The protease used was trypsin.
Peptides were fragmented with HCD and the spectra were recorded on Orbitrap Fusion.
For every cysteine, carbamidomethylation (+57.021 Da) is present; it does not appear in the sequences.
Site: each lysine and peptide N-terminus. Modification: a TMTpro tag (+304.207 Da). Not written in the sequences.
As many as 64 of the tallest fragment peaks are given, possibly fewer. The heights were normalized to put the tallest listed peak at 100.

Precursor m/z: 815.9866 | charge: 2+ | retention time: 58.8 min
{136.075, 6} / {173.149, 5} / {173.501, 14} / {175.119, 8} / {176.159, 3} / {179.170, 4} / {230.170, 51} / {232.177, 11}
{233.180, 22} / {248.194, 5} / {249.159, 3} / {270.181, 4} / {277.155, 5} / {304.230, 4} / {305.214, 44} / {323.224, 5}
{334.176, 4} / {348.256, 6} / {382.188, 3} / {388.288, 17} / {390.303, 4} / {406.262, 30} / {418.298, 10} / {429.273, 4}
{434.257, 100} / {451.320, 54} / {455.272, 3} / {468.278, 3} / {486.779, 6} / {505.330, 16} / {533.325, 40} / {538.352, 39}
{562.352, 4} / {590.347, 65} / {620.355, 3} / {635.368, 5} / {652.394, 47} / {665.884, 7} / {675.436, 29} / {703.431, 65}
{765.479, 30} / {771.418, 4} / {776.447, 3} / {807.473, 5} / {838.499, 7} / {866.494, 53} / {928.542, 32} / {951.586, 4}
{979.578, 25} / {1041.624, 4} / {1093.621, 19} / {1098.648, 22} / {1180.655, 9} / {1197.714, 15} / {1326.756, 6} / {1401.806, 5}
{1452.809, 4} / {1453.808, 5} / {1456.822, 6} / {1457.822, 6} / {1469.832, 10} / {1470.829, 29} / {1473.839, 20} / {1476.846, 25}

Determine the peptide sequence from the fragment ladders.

The neutral mass calculated from the precursor m/z 815.9866 and charge 2+ is 1629.959 Da.

Beginning at water plus a proton (19.018), read the y ions from the C-terminus:
y1 451.320: +432.302 = K(+304.21)
y2 538.352: +87.032 = S
y3 652.394: +114.042 = N
y4 765.479: +113.085 = L/I
y5 928.542: +163.063 = Y
y6 1041.624: +113.082 = L/I
y7 1098.648: +57.024 = G
y8 1197.714: +99.066 = V
From the last y ion up to MH+: 433.25 = E with the terminal +304.21

b ladder from the N-terminus, baseline proton = 1.007:
b1 434.257: +433.250 = E with the terminal +304.21
b2 533.325: +99.068 = V
b3 590.347: +57.022 = G
b4 703.431: +113.084 = L/I
b5 866.494: +163.063 = Y
b6 979.578: +113.084 = L/I
b7 1093.621: +114.043 = N
b8 1180.655: +87.034 = S
Beyond the last b ion, up to the whole peptide (MH+, less water): 432.30 = K(+304.21)

With a calculated mass of 1629.959 Da, EVGIYLNSK is the matched peptide. The masses do not tell L from I, so that choice is not read from the ladders.

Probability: 99%
Explained peaks: 451.320 = y1, 538.352 = y2, 652.394 = y3, 765.479 = y4, 928.542 = y5, 1041.624 = y6, 1098.648 = y7, 1197.714 = y8, 434.257 = b1, 533.325 = b2, 590.347 = b3, 703.431 = b4, 866.494 = b5, 979.578 = b6, 1093.621 = b7, 1180.655 = b8, 635.368 = y3-NH3, 406.262 = a1, 505.330 = a2, 562.352 = a3, 675.436 = a4, 838.499 = a5, 951.586 = a6, 807.473 = precursor-NH3^2+, 249.159 = internal IY-CO, 270.181 = internal VGI, 277.155 = internal IY, 334.176 = internal GIY, 136.075 = imm. Y, 305.214 = whole tag